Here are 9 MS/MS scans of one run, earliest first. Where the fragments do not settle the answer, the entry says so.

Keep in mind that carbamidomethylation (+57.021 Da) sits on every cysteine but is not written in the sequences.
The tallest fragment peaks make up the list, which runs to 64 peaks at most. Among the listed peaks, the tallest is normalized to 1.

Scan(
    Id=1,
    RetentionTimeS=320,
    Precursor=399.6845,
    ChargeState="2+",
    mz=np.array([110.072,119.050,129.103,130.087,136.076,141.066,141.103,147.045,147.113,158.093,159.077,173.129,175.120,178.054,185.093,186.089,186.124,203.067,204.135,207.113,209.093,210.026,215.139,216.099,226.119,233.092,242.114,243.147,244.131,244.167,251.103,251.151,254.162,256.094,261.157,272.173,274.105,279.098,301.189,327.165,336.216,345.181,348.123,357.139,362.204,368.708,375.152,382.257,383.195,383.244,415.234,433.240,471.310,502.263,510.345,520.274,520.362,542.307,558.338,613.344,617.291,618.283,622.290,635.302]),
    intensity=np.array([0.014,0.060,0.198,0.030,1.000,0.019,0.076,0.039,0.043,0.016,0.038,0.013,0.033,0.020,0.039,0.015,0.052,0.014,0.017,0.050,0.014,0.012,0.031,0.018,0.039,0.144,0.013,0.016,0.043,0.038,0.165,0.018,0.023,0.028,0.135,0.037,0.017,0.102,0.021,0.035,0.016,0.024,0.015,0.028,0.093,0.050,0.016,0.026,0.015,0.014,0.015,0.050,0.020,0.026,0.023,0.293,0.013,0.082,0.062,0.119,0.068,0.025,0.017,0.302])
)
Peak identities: 147.11 (y1), 261.16 (y2), 362.20 (y3), 433.24 (y4), 520.27 (y5), 635.30 (y6), 279.10 (b2), 129.10 (y1-18), 130.09 (y1-17), 243.15 (y2-18), 244.13 (y2-17), 345.18 (y3-17), 415.23 (y4-18), 502.26 (y5-18), 617.29 (y6-18), 348.12 (b3-18), 251.10 (a2), 141.07 (internal SA-18), 159.08 (internal SA), 203.07 (internal DS), 216.10 (internal TN), 256.09 (internal DSA-18), 274.11 (internal DSA), 375.15 (internal DSAT), 136.08 (Imm-Y)
Best match: YDSATNK
Certainty: 0.98
Chemical formula: C33H51N9O14; Cleavages seen: 6 of 6; From protein: Zgc:153968 (zgc:153968, Q05AI9); Order not shown by the fragments: none

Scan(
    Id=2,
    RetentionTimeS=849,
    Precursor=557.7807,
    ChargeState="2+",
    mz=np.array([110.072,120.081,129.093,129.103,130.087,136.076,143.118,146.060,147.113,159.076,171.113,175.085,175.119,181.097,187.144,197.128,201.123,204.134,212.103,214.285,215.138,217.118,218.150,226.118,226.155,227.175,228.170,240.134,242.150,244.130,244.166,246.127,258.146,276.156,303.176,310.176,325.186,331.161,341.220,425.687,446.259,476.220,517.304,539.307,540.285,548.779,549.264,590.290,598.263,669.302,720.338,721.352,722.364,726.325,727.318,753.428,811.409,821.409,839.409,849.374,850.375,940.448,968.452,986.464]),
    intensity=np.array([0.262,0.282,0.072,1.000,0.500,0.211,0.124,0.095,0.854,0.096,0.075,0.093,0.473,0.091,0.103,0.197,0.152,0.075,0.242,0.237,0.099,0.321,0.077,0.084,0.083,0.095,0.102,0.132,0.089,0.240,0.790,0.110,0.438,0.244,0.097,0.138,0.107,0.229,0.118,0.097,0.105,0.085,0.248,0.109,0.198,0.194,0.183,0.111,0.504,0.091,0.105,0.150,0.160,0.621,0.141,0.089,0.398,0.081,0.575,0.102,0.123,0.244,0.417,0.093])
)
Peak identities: 147.11 (y1), 276.16 (y2), 446.26 (y4), 517.30 (y5), 598.26 (b4), 669.30 (b5), 726.33 (b6), 839.41 (b7), 968.45 (b8), 129.10 (y1-18), 130.09 (y1-17), 258.15 (y2-18), 940.45 (y8-18), 821.41 (b7-18), 476.22 (b8-17^2), 811.41 (a7), 548.78 (precursor-18^2), 549.26 (precursor-17^2), 242.15 (internal AGL), 136.08 (Imm-Y)
Best match: RYYDAGLEK
Certainty: 0.80

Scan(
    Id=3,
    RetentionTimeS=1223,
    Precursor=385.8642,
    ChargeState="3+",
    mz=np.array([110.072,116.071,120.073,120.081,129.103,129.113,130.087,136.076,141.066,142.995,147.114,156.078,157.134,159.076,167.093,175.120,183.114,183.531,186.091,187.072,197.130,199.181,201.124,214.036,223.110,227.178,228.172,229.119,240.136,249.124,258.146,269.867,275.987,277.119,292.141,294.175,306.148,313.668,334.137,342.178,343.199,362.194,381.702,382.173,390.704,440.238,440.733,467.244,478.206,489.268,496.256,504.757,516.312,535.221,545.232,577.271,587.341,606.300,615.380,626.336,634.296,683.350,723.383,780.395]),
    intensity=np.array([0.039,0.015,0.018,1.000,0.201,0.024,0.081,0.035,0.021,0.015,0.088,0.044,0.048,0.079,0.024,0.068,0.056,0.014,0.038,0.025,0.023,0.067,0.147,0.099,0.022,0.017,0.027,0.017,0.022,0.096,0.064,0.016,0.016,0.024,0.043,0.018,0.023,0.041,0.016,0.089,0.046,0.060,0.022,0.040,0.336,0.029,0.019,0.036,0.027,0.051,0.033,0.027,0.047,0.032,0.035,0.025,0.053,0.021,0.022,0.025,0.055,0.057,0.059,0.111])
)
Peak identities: no assignments
Best match: no peptide assigned

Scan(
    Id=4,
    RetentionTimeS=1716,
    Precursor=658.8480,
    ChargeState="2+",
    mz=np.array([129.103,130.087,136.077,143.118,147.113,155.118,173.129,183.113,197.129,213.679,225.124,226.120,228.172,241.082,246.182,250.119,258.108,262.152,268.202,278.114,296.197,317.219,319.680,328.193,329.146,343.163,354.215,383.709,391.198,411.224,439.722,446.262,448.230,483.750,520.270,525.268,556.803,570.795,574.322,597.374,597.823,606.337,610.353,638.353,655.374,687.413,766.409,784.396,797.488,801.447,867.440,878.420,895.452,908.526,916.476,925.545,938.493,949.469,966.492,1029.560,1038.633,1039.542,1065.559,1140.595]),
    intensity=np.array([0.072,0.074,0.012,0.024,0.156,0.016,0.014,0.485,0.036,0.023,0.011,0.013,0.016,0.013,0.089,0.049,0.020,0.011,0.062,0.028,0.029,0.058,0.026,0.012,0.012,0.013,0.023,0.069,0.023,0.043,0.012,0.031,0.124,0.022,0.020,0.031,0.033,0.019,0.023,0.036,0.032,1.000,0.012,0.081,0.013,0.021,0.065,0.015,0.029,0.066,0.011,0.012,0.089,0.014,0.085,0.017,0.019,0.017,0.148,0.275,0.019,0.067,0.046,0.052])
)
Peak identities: no assignments
Best match: unknown

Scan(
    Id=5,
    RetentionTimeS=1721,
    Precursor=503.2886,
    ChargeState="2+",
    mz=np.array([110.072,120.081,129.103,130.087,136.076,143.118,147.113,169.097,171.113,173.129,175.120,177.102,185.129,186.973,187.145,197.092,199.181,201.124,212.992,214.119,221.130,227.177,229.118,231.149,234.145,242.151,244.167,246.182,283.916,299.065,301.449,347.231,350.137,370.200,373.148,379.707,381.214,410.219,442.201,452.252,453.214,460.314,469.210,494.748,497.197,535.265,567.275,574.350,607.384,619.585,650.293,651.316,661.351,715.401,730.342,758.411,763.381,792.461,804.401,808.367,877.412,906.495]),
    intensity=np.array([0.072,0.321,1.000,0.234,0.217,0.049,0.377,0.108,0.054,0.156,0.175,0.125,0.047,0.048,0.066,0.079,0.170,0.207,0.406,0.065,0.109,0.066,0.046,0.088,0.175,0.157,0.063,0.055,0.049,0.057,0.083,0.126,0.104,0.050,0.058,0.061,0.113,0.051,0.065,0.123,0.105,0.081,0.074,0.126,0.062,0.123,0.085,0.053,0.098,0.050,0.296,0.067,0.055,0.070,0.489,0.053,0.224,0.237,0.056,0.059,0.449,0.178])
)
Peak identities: 147.11 (y1), 246.18 (y2), 347.23 (y3), 460.31 (y4), 607.38 (y5), 792.46 (y7), 214.12 (b2), 129.10 (y1-18), 130.09 (y1-17), 197.09 (b2-17), 120.08 (Imm-F)
Best match: VNGQFITVK
Certainty: 0.98
Chemical formula: C46H76N12O13; Cleavages seen: 6 of 8; From protein: Mucin-5B (muc2.1, A0AC58IXE6); Order not shown by the fragments: V1-N2, G3-Q4

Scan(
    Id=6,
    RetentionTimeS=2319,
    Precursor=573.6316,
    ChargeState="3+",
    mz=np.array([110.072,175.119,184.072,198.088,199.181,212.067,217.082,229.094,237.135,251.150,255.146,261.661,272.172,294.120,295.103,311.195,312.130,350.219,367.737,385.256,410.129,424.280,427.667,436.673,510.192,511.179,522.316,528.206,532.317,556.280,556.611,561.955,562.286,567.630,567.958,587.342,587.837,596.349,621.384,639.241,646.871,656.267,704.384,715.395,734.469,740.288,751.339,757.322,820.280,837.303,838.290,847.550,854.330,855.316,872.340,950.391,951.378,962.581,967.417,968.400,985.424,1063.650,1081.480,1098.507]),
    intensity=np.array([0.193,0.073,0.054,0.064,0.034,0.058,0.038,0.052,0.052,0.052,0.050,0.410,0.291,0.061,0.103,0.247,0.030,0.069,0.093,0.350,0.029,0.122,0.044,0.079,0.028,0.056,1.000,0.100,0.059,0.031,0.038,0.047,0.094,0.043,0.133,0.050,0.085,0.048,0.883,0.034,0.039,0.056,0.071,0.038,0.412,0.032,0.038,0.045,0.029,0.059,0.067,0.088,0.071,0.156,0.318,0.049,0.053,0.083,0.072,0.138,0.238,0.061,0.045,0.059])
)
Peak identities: no assignments
Best match: not identified

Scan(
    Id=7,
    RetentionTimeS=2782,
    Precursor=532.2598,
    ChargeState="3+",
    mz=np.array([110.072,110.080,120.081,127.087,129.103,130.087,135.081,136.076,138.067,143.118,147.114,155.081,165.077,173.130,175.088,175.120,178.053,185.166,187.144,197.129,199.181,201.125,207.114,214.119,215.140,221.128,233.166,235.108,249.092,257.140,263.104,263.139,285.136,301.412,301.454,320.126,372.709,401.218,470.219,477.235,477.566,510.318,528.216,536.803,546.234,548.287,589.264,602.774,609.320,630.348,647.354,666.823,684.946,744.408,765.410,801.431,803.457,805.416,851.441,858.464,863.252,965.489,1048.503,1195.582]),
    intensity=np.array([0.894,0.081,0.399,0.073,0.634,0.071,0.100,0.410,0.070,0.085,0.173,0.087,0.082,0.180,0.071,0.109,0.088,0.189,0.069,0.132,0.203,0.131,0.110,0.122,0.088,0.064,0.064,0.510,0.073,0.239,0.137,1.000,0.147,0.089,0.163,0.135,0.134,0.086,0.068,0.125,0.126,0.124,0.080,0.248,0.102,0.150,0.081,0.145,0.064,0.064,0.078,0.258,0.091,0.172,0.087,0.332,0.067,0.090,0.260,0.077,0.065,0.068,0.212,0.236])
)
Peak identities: no assignments
Best match: not identified

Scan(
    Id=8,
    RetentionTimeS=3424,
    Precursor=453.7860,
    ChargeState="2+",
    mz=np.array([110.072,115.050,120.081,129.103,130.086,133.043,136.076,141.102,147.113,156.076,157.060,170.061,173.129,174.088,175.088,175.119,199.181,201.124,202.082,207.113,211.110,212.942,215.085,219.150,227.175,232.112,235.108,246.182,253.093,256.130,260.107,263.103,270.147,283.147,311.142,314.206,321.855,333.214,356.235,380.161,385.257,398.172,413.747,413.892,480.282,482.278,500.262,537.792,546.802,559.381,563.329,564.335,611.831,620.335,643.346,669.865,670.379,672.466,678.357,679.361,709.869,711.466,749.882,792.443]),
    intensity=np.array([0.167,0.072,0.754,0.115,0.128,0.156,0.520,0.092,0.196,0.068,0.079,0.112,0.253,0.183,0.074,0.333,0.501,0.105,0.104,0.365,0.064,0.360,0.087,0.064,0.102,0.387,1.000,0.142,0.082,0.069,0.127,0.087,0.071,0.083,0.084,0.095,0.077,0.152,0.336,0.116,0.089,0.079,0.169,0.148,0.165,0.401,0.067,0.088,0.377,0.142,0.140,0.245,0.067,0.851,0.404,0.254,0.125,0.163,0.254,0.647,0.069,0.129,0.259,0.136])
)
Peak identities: 147.11 (y1), 246.18 (y2), 559.38 (y5), 672.47 (y6), 235.11 (b2), 129.10 (y1-18), 130.09 (y1-17), 207.11 (a2), 136.08 (Imm-Y)
Best match: AYISLLVK
Certainty: 0.65

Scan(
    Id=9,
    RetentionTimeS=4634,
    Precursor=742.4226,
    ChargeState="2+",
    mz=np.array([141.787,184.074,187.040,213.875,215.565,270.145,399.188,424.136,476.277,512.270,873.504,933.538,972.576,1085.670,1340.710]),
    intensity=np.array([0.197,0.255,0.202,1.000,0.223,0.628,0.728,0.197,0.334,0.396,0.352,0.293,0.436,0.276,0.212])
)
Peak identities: 873.50 (y8), 972.58 (y9), 512.27 (b5)
Best match: TEIAPVATSKLPEK
Certainty: 0.25

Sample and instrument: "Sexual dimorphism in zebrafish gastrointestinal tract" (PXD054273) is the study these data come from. The sample originates from Danio rerio. The sample: material: gastrointestinal tract. The protease here was trypsin. Run on Q Exactive HF, fragmented with HCD.